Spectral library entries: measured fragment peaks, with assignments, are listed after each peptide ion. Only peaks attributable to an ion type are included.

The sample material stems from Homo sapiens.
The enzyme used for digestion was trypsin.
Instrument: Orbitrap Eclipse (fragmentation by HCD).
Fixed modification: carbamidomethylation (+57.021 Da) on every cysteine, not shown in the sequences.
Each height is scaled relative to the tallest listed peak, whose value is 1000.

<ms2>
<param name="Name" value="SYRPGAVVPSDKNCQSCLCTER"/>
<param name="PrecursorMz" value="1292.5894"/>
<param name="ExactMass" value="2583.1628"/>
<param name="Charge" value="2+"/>
<mz>155.081 175.118 223.108 226.118 251.103 300.119 304.161 325.188 379.212 390.178 405.209 407.206 424.256 428.212 565.243 615.294 632.314 678.331 703.387 714.360 731.389 802.461 813.418 830.450 838.364 925.392 1129.568 1257.638 1284.062 1438.601 1455.619 1737.729 1754.715 1853.807</mz>
<intensity>93 369 294 314 103 52 66 265 85 83 61 438 95 72 51 116 68 73 179 114 123 332 74 363 55 61 1000 49 557 70 763 61 265 49</intensity>
<label>"internal-PG" "y1" "a2" "internal-PGA" "b2" "internal-PSD" "y2" "internal-PGAV" "a3" "b3-NH3" "y3" "b3" "internal-PGAVV" "internal-PSDK" "y4" "b6-NH3" "b6" "y5" "a7" "b7-NH3" "b7" "a8" "b8-NH3" "b8" "y6" "y7" "b11" "b12" "p-NH3++" "y11-NH3" "y11" "y14-NH3" "y14" "y15"</label>
</ms2>
Confidence in the match: 99%